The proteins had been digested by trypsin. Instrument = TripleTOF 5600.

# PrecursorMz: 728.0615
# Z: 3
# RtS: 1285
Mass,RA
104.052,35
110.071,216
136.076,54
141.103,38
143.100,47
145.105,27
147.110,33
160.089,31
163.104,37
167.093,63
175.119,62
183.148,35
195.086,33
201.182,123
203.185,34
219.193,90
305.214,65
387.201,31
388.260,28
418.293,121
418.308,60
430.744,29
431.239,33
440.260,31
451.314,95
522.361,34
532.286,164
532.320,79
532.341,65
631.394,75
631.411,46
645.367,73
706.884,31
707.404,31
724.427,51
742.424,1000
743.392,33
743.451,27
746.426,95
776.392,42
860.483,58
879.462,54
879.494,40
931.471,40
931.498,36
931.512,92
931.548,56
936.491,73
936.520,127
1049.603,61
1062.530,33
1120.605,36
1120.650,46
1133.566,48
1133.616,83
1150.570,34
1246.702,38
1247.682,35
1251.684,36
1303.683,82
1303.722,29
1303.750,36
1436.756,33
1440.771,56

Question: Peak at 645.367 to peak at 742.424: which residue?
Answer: The peaks are 97.057 apart, matching proline (P) with residue mass 97.053.

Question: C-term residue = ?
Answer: Arginine [R].

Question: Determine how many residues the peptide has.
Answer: Length: 20 residues.

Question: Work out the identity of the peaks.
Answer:
175.119: y(1)+ +R
532.286: y(6)+
645.367: y(7)+ +L
742.424: y(8)+ +P
879.494: y(9)+ +H
936.491: y(10)+ +G
1049.603: y(11)+ +L
1120.605: y(12)+ +A
1251.684: y(13)+ +M
1436.756: y(16)+ +GGA
776.392: y(17)++ +N(+0.98)
418.293: b(1)+ +(+304.21)-I
532.341: b(2)+ +N
631.411: b(3)+ +V
746.426: b(4)+ +N(+0.98)
860.483: b(6)+ +GG
931.512: b(7)+ +A
1246.702: b(10)+ +MAL
1303.683: b(11)+ +G
1440.771: b(12)+ +H
387.201: y(4)-NH3+
431.239: y(9)-H2O++
931.498: b(17)-H2O++
167.093: int(GH-CO)
195.086: int(GH)
104.052: Imm-M
110.071: Imm-H
305.214: whole tag

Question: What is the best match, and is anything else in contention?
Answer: (+304.21)-INVN(+0.98)GGAMALGHPLGATGAR (0.99)

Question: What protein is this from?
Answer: acetyl-CoA C-acyltransferase (PKT, A0A0R4UXQ1), residues 383 to 402 (shared; other genes: 2).

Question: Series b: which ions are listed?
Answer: b1, b2, b3, b4, b6, b7, b10, b11 and b12.